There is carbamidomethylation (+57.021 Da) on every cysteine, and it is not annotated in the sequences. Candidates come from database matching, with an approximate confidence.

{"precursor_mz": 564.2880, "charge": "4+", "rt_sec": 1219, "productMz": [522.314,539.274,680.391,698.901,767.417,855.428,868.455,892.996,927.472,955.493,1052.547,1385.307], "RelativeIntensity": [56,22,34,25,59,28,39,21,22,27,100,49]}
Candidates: {"SQVSVAADKNMAPSTSGTPIHR": 0.90}
PTMs: none
Backbone bonds with an ion: 6 of 21
Observed mass: 2253.123 Da
Ions assigned: 522.314 [y4], 680.391 [y6], 767.417 [y7], 868.455 [y8], 955.493 [y9], 1052.547 [y10]

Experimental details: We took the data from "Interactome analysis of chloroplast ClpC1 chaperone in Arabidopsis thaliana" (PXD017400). The biological material was derived from Arabidopsis thaliana. Recorded for this sample: material: rosette leaf, StrepTactin affinity eluate. The proteins underwent trypsin digestion. Spectrometer: Q Exactive.